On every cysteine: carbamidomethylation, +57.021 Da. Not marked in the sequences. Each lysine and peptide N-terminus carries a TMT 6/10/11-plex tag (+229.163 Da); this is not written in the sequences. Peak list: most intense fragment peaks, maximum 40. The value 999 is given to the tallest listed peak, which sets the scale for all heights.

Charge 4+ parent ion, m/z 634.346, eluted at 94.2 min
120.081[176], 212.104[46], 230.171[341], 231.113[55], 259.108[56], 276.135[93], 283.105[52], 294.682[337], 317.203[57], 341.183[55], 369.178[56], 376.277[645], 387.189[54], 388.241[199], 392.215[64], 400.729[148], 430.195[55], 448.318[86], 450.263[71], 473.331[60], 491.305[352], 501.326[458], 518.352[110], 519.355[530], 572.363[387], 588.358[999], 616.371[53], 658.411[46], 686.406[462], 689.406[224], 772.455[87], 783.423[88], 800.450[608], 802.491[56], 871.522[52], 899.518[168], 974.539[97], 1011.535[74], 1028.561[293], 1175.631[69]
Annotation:
376.277	y1 +K
491.305	y2 +D
588.358	y3 +P
294.682	y3^2
689.406	y4 +T
802.491	y5 +I
974.539	y7 +GD
317.203	b1 +S
388.241	b2 +A
501.326	b3 +L
572.363	b4 +A
686.406	b5 +N
800.450	b6 +N
899.518	b7 +V
1028.561	b8 +E
1175.631	b9 +F
783.423	b6-17
1011.535	b8-17
473.331	a3
658.411	a5
772.455	a6
871.522	a7
276.135	int FQ
387.189	int GDIT
120.081	immonium F
230.171	cleaved tag
Top candidate: SALANNVEFQTGVGDITPDK, probability 99%
Mods: only the fixed ones; Chemical formula: C105[13C]8H182N26[15N]2O37; Intensity explained: 82%; Bonds covered: 15 of 19; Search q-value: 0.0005; Organism: Desulfitobacterium hafniense

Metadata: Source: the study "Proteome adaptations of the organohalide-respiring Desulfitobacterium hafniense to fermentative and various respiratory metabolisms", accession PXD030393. The sample material stems from Desulfitobacterium hafniense DCB-2. Experimental condition: strain: DCB-2; material: cells; extract: OFF-Gel peptide fraction; fraction: 01. Digestion enzyme: trypsin. Spectra from Orbitrap Fusion Lumos, fragmentation method HCD.